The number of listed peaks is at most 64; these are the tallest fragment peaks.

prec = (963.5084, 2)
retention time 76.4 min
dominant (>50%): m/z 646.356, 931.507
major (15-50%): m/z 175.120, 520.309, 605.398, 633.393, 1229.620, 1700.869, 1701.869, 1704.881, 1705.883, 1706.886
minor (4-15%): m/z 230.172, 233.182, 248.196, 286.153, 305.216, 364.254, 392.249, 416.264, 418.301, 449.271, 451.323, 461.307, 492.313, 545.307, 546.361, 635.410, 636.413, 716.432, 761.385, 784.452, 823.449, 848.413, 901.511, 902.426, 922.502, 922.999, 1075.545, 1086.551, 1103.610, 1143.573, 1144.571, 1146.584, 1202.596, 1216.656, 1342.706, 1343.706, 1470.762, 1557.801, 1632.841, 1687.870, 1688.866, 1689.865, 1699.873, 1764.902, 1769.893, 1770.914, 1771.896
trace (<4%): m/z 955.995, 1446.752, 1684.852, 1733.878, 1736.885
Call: [+304.2071]-SGAIM[+15.9949]ANLSDTEIQR
Probability: 99%
Modified residues: a TMTpro tag on the N-terminus and oxidation on M5
Monoisotopic mass: 1924.9849 Da
Explained intensity: 53%
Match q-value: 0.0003
Order not shown by the fragments: N7-L8, I13-Q14
Fragment annotation:
- y1+, 175.120
- y2-NH3+, 286.153
- tag ion, 305.216
- a1+, 364.254
- b1+, 392.249
- y3+, 416.264
- b2+, 449.271
- a3+, 492.313
- b3+, 520.309
- y4+, 545.307
- a4+, 605.398
- b4+, 633.393
- y5+, 646.356
- b5-CH4SO+, 716.432
- y6+, 761.385
- y7+, 848.413
- b7-CH4SO+, 901.511
- parent-CH4SO++, 931.507
- y9+, 1075.545
- y10+, 1146.584
- b10-CH4SO+, 1216.656
- y11-CH4SO+, 1229.620
- y12-CH4SO+, 1342.706
- y12-CH4SO+ isotope, 1343.706
- b12-CH4SO+, 1446.752
- y14-CH4SO+, 1470.762
- b14-H2O+, 1733.878

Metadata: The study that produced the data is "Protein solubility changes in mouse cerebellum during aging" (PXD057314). Sample from Mus musculus. Experimental condition: run type: fraction series; material: cerebellum; fraction: 64. The peptides result from digestion with trypsin. Spectra were recorded on Orbitrap Exploris 480 using HCD fragmentation.